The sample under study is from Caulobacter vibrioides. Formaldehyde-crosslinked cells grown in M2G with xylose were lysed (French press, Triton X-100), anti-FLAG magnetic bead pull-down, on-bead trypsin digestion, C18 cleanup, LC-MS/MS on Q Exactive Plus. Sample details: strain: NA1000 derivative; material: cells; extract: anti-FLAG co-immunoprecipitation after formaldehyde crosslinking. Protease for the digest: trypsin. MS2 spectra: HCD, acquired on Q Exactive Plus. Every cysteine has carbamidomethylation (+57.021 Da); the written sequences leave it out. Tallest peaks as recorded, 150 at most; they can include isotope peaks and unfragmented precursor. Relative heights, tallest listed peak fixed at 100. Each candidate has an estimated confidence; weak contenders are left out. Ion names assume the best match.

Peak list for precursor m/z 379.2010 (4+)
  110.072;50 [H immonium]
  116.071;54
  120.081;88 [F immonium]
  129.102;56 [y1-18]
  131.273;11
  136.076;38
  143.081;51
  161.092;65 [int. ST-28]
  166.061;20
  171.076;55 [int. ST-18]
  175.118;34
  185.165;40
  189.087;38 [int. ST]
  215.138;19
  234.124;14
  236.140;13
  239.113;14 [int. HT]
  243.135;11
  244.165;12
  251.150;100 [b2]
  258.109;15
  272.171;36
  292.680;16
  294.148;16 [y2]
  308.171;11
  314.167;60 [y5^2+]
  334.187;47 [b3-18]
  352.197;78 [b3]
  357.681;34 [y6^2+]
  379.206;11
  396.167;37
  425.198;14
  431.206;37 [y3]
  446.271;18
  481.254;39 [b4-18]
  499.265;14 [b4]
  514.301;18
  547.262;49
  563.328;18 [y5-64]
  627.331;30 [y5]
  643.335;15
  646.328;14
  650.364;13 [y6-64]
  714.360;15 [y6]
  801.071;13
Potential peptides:
1. IHTFISTSPVHM[Oxidation]K, 0.99
Mods: oxidation on M12
Precursor error: -0.7 ppm
Matched intensity: 60%
Cleavages seen: 7 of 12
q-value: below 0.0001
From protein: 2-isopropylmalate synthase (leuA, B8H607)
Residues the ladder does not order: I1-H2, I5-T7, P9-V10, M12-K13